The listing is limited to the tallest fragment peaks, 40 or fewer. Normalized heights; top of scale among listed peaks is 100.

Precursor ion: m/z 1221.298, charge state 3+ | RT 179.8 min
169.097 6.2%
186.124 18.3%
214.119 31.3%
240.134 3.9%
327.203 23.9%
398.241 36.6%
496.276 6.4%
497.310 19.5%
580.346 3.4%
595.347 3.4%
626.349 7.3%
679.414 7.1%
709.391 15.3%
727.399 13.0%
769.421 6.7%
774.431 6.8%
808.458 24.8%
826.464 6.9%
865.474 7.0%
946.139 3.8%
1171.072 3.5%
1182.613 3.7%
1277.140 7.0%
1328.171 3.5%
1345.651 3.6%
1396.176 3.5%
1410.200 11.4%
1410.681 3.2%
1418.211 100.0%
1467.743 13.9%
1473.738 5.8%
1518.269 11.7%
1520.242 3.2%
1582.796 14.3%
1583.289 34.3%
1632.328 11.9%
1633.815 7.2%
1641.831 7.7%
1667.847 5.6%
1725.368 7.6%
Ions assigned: internal PA 169.097; a2 186.124; b2 214.119; b3 327.203; b4 398.241; internal PGELV 496.276; b5 497.310; b6 626.349; b7-H2O 709.391; b7 727.399; b8-H2O 808.458; b8 826.464; y10 1182.613; y27 2+ 1418.211; y28 2+ 1467.743; y13 1473.738; y29 2+ 1518.269; y30 2+ 1582.796; y30 2+ M+1 1583.289; y31 2+ 1632.328; y15 1641.831; y32 2+ 1667.847
Peptide: NVLAVETVPGELVGEQAANQPAPGHPNSINFYSLK selected as M+1
P(correct): 90%
Chemical formula: C163H254N44O52; Calculated monoisotopic mass: 3659.8584 Da; Intensity explained: 81%; Bond coverage: 10 of 34; Order taken from the database: N1-V2, P9-Q20, P21-A22, P23-H25, P26-K35

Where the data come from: The material is from Homo sapiens. Sample conditions: material: cells; strain: 143B.TK- and its rho0 derivative (mixed); method: SILAC labelling, Q Exactive; silac mix: rho0 cells versus parental 143B.TK- cells. Protease used: trypsin. Fragment ions were generated by HCD.